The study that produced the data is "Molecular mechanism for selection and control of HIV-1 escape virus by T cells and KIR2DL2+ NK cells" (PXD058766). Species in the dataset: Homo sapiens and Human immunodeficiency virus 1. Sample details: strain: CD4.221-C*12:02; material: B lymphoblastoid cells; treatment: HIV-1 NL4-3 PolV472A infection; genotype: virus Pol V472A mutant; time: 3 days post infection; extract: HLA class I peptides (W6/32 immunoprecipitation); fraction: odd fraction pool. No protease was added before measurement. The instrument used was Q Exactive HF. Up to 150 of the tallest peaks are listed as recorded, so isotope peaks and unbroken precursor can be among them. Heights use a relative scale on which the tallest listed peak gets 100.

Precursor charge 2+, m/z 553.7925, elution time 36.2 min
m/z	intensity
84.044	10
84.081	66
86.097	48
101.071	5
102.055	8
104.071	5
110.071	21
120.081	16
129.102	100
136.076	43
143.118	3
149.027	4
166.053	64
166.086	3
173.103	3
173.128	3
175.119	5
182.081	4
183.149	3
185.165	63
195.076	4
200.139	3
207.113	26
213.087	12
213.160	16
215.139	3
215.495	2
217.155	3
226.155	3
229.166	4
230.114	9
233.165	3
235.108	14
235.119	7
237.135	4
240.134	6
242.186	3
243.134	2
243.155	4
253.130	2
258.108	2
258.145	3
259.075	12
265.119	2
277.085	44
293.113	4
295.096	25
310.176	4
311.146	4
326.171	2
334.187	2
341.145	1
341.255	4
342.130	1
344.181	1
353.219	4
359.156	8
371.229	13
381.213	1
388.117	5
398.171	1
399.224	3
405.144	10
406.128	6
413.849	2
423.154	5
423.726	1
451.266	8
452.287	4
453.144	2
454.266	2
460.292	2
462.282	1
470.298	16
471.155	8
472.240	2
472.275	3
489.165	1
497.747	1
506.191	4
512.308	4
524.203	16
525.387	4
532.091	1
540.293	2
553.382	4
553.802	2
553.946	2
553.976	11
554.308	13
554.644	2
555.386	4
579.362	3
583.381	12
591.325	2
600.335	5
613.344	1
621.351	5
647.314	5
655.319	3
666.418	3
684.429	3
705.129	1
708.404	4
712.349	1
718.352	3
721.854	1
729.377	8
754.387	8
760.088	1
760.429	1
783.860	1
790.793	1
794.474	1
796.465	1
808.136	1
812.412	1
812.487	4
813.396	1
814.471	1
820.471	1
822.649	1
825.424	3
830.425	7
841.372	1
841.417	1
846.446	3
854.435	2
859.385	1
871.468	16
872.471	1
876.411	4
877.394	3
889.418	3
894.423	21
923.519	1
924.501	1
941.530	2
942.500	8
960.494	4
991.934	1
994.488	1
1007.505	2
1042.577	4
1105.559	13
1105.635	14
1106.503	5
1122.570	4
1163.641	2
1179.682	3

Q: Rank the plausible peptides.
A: VIKEITQEM(ox)
P(correct): 99%

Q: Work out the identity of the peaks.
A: 166.05 y1+; 295.10 y2+; 423.15 y3+; 524.20 y4+; 894.42 y7+; 1007.51 y8+; 213.16 b2+; 341.26 b3+; 470.30 b4+; 583.38 b5+; 684.43 b6+; 812.49 b7+; 941.53 b8+; 277.09 y2-H2O+; 359.16 y3-CH4SO+; 405.14 y3-H2O+; 406.13 y3-NH3+; 506.19 y4-H2O+; 830.43 y7-CH4SO+; 876.41 y7-H2O+; 877.39 y7-NH3+; 452.29 b4-H2O+; 666.42 b6-H2O+; 794.47 b7-H2O+; 923.52 b8-H2O+; 924.50 b8-NH3+; 185.17 a2+; 555.39 a5+; 326.17 int. EIT-H2O; 344.18 int. EIT; 353.22 int. IKE-H2O; 371.23 int. IKE; 472.24 int. EITQ; 472.28 int. KEIT; 84.04 immonium E-H2O; 84.08 immonium K-NH3; 86.10 immonium L/I; 101.07 immonium Q; 102.06 immonium E
Further peaks fit a co-eluting peptide: YAYEKPHVV, charge 2, m/z 553.29; its peaks: 217.16 y2+; 235.11 b2+; 398.17 b3+; 451.27 y4+; 579.36 y5+; 708.40 y6+; 871.47 y7+; 889.42 b7+; 942.50 y8+